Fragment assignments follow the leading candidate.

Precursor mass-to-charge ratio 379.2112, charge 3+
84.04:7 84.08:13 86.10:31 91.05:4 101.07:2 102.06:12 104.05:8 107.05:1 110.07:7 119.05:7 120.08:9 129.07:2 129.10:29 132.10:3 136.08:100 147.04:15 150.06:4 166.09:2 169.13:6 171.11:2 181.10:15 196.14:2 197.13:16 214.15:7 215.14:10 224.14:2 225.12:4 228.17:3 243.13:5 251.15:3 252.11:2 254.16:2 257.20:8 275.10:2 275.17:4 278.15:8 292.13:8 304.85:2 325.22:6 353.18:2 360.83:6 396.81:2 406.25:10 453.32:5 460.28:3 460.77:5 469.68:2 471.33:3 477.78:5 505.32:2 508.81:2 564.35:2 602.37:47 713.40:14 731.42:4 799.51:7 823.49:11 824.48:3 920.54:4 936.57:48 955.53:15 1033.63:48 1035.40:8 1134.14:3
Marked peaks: y1 +M = 150.06 | y2 +K = 278.15 | y3 +K = 406.25 | y4 +V = 505.32 | y5 +P = 602.37 | b2 +YQ = 292.13 | y6-H2O = 713.40 | y8-NH3 = 955.53 | y8-H2O++ = 477.78 | b2-NH3 = 275.10 | int(PV-CO) = 169.13 | int(PV) = 197.13 | int(IE-CO) = 215.14 | int(IE-H2O) = 225.12 | int(VK) = 228.17 | int(IE) = 243.13 | int(KK) = 257.20 | int(PVK) = 325.22 | int(PVKK) = 453.32 | imm(E-H2O) = 84.04 | imm(K-NH3) = 84.08 | imm(L/I) = 86.10 | imm(Q) = 101.07 | imm(E) = 102.06 | imm(M) = 104.05 | imm(Y) = 136.08
Rank 1: YQIEPVKKM (prob. 0.99)
Elemental formula: C52H86N12O14S; Bonds covered: 6 of 8; Species: Homo sapiens; Residues the ladder does not order: Y1-Q2, I3-E4

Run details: Sample source (organism): Homo sapiens. The sample: extract: MHC class I immunoprecipitated peptides. Undigested sample; no protease applied. Run on orbitrap.